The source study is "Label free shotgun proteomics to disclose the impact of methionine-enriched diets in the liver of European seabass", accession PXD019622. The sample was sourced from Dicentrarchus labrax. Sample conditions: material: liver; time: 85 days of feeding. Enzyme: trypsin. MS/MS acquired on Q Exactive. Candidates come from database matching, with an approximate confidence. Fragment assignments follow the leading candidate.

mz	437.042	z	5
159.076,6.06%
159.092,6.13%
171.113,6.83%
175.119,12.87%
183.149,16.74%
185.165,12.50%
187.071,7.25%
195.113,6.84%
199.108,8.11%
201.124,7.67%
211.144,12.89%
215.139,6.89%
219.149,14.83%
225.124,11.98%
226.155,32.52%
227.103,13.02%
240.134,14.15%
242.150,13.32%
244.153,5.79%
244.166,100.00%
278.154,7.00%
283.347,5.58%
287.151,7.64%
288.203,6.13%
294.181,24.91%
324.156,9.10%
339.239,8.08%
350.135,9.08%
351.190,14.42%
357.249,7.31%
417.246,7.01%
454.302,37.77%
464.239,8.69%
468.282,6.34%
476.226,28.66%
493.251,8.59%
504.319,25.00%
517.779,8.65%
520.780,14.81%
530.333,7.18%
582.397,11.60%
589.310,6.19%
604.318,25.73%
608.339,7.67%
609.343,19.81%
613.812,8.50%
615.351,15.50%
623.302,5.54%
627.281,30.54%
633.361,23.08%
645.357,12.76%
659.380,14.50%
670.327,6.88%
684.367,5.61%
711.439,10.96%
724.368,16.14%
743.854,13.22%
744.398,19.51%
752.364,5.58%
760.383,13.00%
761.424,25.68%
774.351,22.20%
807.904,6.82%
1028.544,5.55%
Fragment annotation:
226.16,y_2-H2O
244.17,y_2
324.16,PPE internal
339.24,y_3-H2O
357.25,y_3
454.30,y_4
468.28,EKPL internal
476.23,FRGD internal
520.78,b_9++
582.40,y_5
589.31,b_5
623.30,PPELGE internal
684.37,y_12++
711.44,y_6
1028.54,y_9
Rank 1: IFRGDKPPELGEMEKPLPK
Confidence in the match: high
Not ruled out: none close
Chemical formula: C99H161N25O28S | Theoretical neutral mass: 2180.1664 Da | Explained intensity: 32% | From protein: Membrane-associated progesterone receptor component 1 (pgrmc1, A0A8P4KEQ8) | Organism: Dicentrarchus labrax | Precursor neutral mass: 2180.174 Da | Residues whose order the peaks leave open: I1-D5, K6-P7, P8-E9, G11-M13, P18-K19